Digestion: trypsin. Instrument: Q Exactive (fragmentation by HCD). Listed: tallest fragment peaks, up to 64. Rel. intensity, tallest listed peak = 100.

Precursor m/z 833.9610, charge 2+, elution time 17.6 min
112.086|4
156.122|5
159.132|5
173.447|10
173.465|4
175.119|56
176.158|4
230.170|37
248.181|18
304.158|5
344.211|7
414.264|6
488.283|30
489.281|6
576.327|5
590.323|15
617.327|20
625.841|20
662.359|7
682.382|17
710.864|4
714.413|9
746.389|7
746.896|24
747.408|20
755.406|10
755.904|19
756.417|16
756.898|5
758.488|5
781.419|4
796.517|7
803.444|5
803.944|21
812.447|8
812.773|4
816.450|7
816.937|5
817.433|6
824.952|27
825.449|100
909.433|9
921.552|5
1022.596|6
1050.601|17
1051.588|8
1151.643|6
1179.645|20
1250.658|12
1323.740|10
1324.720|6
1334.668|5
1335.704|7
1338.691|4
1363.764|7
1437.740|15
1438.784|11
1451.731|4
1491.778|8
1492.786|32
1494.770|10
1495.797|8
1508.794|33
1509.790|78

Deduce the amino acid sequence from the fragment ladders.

Precursor at m/z 833.9610 and 2+, hence neutral mass 1665.907 Da.

From a start of water plus a proton (19.018), the y ions read from the C-terminal end:
y1 175.119: +156.101 = R
y2 304.158: +129.039 = E
y4 488.283: +184.125 = maybe A + L/I; order not shown
y5 617.327: +129.044 = E
y7 909.433: +292.106 = maybe E + Y; order not shown
Last y -> MH+ (whole peptide): 757.48 = an open gap

The b-ion series, read from the N-terminus, with a start of 1.007 (one proton):
b1 344.211: +343.204 = N with the terminal +229.16
b3 758.488: +414.277 = maybe G + K(+229.16); order not shown
b4 921.552: +163.064 = Y
b5 1050.601: +129.049 = E
b6 1179.645: +129.044 = E
b8 1363.764: +184.119 = maybe A + L/I; order not shown
Gap between the last b ion and the whole peptide (MH+, less water): 285.14 = maybe E + R, or V + W; order not shown

Sequence with mass gaps: [TMT6plex]-N[414.277 Da]YEE[184.119 Da]ER.

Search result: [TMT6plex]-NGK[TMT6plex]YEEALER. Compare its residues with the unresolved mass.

Gap 414.277 -> GK[TMT6plex] (414.279)
Gap 184.119 -> AL (184.121)
The whole peptide comes to 1665.909 Da, against 1665.907 measured.

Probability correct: 99%
Identified fragments:
  112.086 R-NH3 immonium
  175.119 y1+
  230.170 whole tag
  304.158 y2+
  344.211 b1+
  488.283 y4+
  590.323 b6++
  617.327 y5+
  625.841 b7++
  662.359 y9++
  682.382 b8++
  746.896 b9++
  758.488 b3+
  824.952 precursor-H2O++
  825.449 precursor-NH3++
  909.433 y7+
  921.552 b4+
  1022.596 a5+
  1050.601 b5+
  1151.643 a6+
  1179.645 b6+
  1250.658 b7+
  1363.764 b8+
  1492.786 b9+